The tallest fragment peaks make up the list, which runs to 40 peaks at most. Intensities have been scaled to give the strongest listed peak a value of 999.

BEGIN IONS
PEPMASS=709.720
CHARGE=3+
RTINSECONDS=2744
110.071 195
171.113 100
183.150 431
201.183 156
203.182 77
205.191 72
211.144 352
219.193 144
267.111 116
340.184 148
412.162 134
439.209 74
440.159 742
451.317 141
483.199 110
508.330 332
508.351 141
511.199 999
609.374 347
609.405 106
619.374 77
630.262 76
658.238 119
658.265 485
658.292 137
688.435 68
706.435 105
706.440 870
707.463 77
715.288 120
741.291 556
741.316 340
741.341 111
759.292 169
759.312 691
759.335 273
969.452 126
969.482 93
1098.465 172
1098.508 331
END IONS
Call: (ac)-MEHAFTPLEPLLPTGK(itraq8)
P(correct): 99%
Modifications: acetylation on the N-terminus and an iTRAQ 8-plex tag on K16
Molecular formula: C91[13C]7H155N22[15N]O27S
Theoretical neutral mass: 2126.1389 Da
Source protein: Thiamine diphosphokinase (TPK1, A0ABI7Y0C8)
Residues: 1-16
Stretches of unproven order: M1-H3, P7-L8, E9-L12, P13-G15
Identified fragments:
451.32,y1+
706.44,y4+
440.16,b3+
511.20,b4+
658.27,b5+
759.31,b6+
969.45,b8+
688.44,y4-H2O+
412.16,a3+
483.20,a4+
183.15,int(PL-CO)
211.14,int(PL)
267.11,int(EH)
340.18,int(PLE)
110.07,imm(H)

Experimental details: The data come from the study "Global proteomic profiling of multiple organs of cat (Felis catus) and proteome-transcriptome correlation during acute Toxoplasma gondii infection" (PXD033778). Organism: Felis catus. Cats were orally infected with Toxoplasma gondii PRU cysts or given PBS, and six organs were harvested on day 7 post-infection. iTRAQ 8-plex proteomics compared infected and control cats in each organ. Experimental condition: time: 7 days post-infection. Proteins were proteolysed with trypsin. Instrument = TripleTOF 5600.